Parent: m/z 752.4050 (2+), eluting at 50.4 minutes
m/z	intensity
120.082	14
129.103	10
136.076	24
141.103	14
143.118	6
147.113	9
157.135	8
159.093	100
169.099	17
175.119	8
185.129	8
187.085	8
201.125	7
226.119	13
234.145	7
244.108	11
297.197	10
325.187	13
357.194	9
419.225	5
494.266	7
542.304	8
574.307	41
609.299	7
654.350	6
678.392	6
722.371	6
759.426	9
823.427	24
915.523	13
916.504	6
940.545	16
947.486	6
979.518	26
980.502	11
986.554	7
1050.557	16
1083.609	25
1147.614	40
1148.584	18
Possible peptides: {"LGWPAGVTLDM(+15.99)ISK": "confident, 99%"}
Modifications: oxidation on M11
Bond coverage: 9 of 13
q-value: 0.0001
From protein: Low-density lipoprotein receptor-related protein 2 (LRP2, P98164)
Position in protein: 556-569
Species: Homo sapiens
Residues whose order the peaks leave open: L1-W3, G6-V7, M11-I12
Labelled peaks: {"159.09": "W immonium", "574.31": "y11++", "1147.61": "y11", "979.52": "y9", "1083.61": "y11-CH4SO", "823.43": "y7", "169.10": "int(PA)", "1050.56": "y10", "141.10": "int(PA-CO)", "915.52": "y9-CH4SO", "226.12": "int(PAG)", "325.19": "int(PAGV)", "244.11": "int(GW)", "129.10": "y1-H2O", "147.11": "y1", "759.43": "y7-CH4SO", "357.19": "b3", "494.27": "y4", "234.15": "y2", "201.13": "int(VT)", "986.55": "y10-CH4SO", "609.30": "y5", "143.12": "a2", "722.37": "y6"}

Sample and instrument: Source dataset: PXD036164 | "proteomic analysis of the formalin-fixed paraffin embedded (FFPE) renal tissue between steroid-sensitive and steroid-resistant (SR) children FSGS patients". Source species: Homo sapiens. Sample conditions: material: kidney biopsy, formalin-fixed paraffin-embedded; clinical group: focal segmental glomerulosclerosis (children). Protease used: trypsin. MS/MS on Q Exactive HF, fragmentation by HCD.